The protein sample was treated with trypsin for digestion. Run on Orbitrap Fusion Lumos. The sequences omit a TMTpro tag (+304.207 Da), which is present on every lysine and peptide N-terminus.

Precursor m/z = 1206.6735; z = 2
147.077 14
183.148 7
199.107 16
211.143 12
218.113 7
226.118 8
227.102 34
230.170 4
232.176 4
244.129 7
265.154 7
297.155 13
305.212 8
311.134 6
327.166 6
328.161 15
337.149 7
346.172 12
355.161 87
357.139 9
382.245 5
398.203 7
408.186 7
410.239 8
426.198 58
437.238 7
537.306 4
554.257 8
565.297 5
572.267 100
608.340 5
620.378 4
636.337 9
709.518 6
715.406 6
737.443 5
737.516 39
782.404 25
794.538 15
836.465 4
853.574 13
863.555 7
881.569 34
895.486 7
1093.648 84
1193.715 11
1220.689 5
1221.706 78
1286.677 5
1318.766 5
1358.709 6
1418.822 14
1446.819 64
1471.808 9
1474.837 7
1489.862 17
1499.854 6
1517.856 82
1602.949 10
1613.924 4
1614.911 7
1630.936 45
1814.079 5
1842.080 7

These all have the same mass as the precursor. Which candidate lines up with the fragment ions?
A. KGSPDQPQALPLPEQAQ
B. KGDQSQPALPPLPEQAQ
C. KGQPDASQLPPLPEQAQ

The answer is A, KGSPDQPQALPLPEQAQ.

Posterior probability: 99%
Matched peaks: 572.267 -> y5, 355.161 -> int. PEQ, 1093.648 -> b5, 1517.856 -> b9, 1221.706 -> b6, 1446.819 -> b8, 426.198 -> int. PEQA, 1630.936 -> b10, 737.516 -> b1, 881.569 -> b3, 227.102 -> int. PE, 782.404 -> y7, 1489.862 -> a9, 199.107 -> int. PE-CO, 794.538 -> b2, 328.161 -> y3-H2O, 147.077 -> y1, 1418.822 -> a8, 853.574 -> a3, 297.155 -> int. PQA, 211.143 -> int. LP, 346.172 -> y3, 1193.715 -> a6, 1602.949 -> a10, 636.337 -> int. PLPEQA, 357.139 -> int. GSPD, 554.257 -> y5-H2O, 226.118 -> int. QP, 410.239 -> int. PQAL, 305.212 -> cleaved tag, 183.148 -> int. LP-CO, 337.149 -> int. PEQ-H2O, 863.555 -> b3-H2O, 895.486 -> y8, 437.238 -> int. PLPE, 218.113 -> y2, 709.518 -> a1, 1499.854 -> b9-H2O, 715.406 -> b8-NH3++, 565.297 -> int. PLPEQ, 1318.766 -> b7, 1613.924 -> b10-NH3, 620.378 -> int. PQALPL